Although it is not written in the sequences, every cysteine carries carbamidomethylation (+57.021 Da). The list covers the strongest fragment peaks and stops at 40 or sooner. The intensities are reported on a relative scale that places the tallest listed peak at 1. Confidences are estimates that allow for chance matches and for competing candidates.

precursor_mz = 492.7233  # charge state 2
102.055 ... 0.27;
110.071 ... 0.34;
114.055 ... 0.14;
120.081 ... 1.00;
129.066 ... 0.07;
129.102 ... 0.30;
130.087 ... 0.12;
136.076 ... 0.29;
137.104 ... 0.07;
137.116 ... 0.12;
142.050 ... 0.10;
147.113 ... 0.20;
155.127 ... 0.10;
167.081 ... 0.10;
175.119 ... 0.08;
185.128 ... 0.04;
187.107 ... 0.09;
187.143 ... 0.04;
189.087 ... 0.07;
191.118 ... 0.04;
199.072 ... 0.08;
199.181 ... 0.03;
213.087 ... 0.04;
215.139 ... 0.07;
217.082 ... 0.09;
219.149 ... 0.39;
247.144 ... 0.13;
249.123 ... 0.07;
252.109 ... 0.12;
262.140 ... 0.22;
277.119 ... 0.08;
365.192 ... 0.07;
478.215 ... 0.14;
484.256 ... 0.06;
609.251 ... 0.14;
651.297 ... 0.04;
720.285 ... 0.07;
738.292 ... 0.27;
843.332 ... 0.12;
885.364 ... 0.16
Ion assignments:
120.081: immonium F
219.149: a_2
129.102: y_1-18
102.055: immonium E
738.292: y_6
262.140: y_2
147.113: y_1
885.364: y_7
609.251: y_5
478.215: y_4
247.144: b_2
130.087: y_1-17
217.082: int. SQ(+0.98)
277.119: int. FE
199.072: int. SQ(+0.98)-18
189.087: int. SQ(+0.98)-28
249.123: int. FE-28
720.285: y_6-18
Top candidate: VFEMSQ(+0.98)DK, 99%
Chemical formula: C42H65N9O16S
Organism: Homo sapiens
Observed mass: 983.432 Da

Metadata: Source organism: Homo sapiens. The sample: material: formalin-fixed paraffin-embedded tumor tissue; clinical group: diffuse large B-cell lymphoma; mixed: patient tumor and super-SILAC cell line standard; extract: tryptic peptides, strong anion exchange fractionation. enzyme=trypsin. Fragmented using HCD.